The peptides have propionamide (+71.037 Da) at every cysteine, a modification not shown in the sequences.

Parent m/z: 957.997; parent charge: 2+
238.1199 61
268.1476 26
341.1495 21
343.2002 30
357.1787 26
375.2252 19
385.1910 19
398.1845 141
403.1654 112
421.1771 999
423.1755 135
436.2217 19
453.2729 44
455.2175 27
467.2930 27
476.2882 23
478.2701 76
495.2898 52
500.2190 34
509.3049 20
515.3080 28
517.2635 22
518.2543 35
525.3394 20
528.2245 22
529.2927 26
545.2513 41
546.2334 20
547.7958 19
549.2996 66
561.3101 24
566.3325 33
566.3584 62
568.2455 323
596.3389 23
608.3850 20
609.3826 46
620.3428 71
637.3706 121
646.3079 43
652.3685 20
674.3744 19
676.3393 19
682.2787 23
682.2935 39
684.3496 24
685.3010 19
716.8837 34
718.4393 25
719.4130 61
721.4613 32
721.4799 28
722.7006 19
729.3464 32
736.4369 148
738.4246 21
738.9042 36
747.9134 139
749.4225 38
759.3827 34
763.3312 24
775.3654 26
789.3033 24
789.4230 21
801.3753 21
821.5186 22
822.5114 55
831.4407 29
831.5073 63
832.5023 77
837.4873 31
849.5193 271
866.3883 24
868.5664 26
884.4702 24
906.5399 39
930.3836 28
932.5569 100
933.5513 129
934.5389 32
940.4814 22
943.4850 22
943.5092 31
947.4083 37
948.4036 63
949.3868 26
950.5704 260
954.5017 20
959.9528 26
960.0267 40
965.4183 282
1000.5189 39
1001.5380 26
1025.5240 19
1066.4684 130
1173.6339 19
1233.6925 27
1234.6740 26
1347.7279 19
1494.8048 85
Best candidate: QPIGVAAVITPWNFP(ox)SAM (confidence 75%) or QPIGVAAVITPWNFPSAM(ox) (confidence 25%)
Too few site-determining ions to place the modification firmly.
Protein's organism: Homo sapiens
Assignments (top candidate):
385.1910 → internal TPW
398.1845 → internal PWN
403.1654 → y4-H2O
421.1771 → y4
478.2701 → b5-NH3
495.2898 → b5
545.2513 → internal PWNF
549.2996 → b6-NH3
566.3325 → b6
568.2455 → y5
620.3428 → b7-NH3
637.3706 → b7
682.2935 → y6
719.4130 → b8-NH3
736.4369 → b8
831.5073 → b9-H2O
832.5023 → b9-NH3
849.5193 → b9
932.5569 → b10-H2O
933.5513 → b10-NH3
947.4083 → y8-H2O
948.4036 → y8-NH3
950.5704 → b10
965.4183 → y8
1066.4684 → y9
1233.6925 → b12
1347.7279 → b13
1494.8048 → b14

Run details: Sample organism: Homo sapiens. Recorded for this sample: material: cerebral cortex; clinical group: Alzheimer disease; extract: sarkosyl-insoluble fraction. The digest was prepared with trypsin. Mass spectrometer used: timsTOF Pro.